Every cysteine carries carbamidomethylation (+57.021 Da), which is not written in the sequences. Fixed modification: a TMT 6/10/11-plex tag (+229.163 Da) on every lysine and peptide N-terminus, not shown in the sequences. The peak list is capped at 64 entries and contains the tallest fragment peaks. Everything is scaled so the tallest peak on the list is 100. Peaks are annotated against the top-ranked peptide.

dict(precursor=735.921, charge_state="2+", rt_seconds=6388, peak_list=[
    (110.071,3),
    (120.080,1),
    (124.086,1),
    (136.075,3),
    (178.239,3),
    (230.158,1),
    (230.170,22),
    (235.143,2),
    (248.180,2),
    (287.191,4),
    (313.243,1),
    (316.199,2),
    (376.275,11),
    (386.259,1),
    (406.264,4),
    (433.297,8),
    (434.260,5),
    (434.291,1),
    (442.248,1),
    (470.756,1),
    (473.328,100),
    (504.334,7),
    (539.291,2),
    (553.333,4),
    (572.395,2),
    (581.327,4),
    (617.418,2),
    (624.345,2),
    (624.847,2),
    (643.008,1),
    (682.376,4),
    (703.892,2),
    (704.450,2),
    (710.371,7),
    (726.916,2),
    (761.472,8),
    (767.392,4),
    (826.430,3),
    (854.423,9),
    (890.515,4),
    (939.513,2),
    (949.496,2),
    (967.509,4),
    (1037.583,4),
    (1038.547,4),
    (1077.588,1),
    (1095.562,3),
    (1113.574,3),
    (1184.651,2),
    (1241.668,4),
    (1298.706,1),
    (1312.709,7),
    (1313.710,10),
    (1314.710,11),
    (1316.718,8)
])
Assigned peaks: 376.275 [y1], 433.297 [y2], 504.334 [y3], 617.418 [y4], 704.450 [y5], 761.472 [y6], 890.515 [y7], 1037.583 [y8], 1184.651 [y9], 287.191 [b1], 434.260 [b2], 581.327 [b3], 710.371 [b4], 767.392 [b5], 854.423 [b6], 967.509 [b7], 1038.547 [b8], 1095.562 [b9], 949.496 [b7-H2O], 406.264 [a2], 553.333 [a3], 682.376 [a4], 826.430 [a6], 939.513 [a7], 726.916 [parent-H2O++], 120.080 [imm. F], 230.170 [cleaved tag]
Plausible peptides:
* GFFEGSIAGK	confident
Mods: only the fixed ones
Elemental formula: C63[13C]8H109N13[15N]2O18
Monoisotopic mass: 1469.8284 Da
Share of listed intensity explained: 43%
Bonds covered: 9 of 9
Protein: Coatomer subunit alpha (COPA, A0ABI7WVH3)
Location: 825-834

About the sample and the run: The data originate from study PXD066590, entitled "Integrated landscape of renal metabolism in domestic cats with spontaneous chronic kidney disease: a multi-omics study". Sampled organism(s): Felis catus. Sample details: material: kidney medulla. Peptides were produced with trypsin as the protease. MS used: Orbitrap Fusion Lumos.